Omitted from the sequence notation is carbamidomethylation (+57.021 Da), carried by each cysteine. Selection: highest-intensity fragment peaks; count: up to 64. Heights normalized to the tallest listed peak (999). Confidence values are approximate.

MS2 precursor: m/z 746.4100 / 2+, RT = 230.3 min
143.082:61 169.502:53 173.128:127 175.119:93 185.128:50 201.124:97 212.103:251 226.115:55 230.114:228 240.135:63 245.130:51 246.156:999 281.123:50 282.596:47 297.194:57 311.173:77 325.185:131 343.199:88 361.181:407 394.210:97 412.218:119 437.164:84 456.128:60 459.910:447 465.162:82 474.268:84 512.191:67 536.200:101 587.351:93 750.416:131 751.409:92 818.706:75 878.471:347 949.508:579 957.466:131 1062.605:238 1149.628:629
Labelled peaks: 143.082 [b(2)], 173.128 [internal SI-CO], 175.119 [y(1)], 185.128 [internal LA], 201.124 [internal SI], 212.103 [b(3)-H2O], 230.114 [b(3)], 246.156 [y(2)], 325.185 [b(4)-H2O], 343.199 [b(4)], 361.181 [y(3)], 412.218 [b(5)-H2O], 474.268 [y(4)], 587.351 [y(5)], 750.416 [y(6)], 878.471 [y(7)], 949.508 [y(8)], 1062.605 [y(9)], 1149.628 [y(10)]
Potential peptides:
#1 AASISLAQYLIN[Deamidated]AR (prob. 99%)
PTMs: deamidation on N12 | Chemical formula: C66H110N18O21 | Precursor mass error: -2.6 ppm | Bonds covered: 12 of 13 | Neutral mass: 1490.805 Da

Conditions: The sample was sourced from Homo sapiens. Sample details: strain: U2OS; material: whole cell lysate; method: SILAC (light vs heavy arginine), Q Exactive Top10 DDA. Which fragmentation method? HCD.